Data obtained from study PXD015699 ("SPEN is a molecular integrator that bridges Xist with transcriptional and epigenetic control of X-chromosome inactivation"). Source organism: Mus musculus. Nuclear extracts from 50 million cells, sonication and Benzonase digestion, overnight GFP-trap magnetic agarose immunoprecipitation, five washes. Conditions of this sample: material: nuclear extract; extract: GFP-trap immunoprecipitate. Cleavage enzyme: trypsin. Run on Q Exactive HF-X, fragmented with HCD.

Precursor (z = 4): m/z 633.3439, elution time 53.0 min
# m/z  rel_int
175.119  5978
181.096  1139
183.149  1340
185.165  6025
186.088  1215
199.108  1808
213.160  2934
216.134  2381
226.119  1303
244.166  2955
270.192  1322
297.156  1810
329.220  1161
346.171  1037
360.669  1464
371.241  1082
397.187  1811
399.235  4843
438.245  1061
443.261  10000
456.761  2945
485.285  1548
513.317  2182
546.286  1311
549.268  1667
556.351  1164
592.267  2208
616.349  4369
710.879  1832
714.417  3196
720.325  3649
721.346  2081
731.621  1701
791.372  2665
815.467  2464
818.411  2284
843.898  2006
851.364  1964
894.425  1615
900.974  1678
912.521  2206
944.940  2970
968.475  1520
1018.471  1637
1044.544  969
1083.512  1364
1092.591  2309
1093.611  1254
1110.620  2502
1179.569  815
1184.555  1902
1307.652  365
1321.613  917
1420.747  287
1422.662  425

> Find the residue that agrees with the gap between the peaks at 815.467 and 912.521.
Gap 97.054: proline (P), residue mass 97.053.

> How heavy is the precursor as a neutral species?
A neutral mass of 2529.346 Da follows from (m/z − 1.00728) × 4.

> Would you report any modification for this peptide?
No, nothing to report.

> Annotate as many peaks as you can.
internal AN 186.088; b2-NH3 199.108; b2 216.134; internal PAQ 297.156; internal LSK 329.220; b3-NH3 346.171; b7 2+ 360.669; y8-H2O 2+ 399.235; y4 443.261; y9 2+ 456.761; b5 549.268; y5 556.351; b14 2+ 710.879; y7 714.417; b7 720.325; b8 791.372; y8 815.467; y9 912.521; b21 2+ 1044.544; y11-H2O 1092.591; y11 1110.620; b12 1179.569; b13 1307.652; b14 1420.747

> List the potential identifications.
KSFDANGASTLSKLPTPTASLPAQK - high, 99%
Probably mixed in: IVANTFTTYTTHTDGDIHELER (4+, m/z 634.31): y1 175.119; b2 213.160; y4 546.286; y9 1083.512; y10 1184.555; y11 1321.613; y12 1422.662